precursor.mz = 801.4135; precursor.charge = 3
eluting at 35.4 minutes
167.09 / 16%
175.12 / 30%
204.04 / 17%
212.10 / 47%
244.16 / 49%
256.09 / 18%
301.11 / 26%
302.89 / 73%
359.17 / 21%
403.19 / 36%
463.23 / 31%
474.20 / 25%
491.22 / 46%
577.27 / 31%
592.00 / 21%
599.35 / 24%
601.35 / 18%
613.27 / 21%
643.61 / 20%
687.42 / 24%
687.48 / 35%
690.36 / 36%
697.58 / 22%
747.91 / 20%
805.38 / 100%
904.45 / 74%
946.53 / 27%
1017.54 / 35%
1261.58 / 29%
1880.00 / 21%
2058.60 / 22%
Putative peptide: unidentified
Precursor neutral mass: 2401.219 Da

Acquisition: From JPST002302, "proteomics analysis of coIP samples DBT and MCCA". The biological material was derived from Mus musculus. Sample details: genotype: wild type; treatment: anti-DBT antibody pull-down. Digestion enzyme: trypsin. Data were collected with HCD fragmentation on Q Exactive.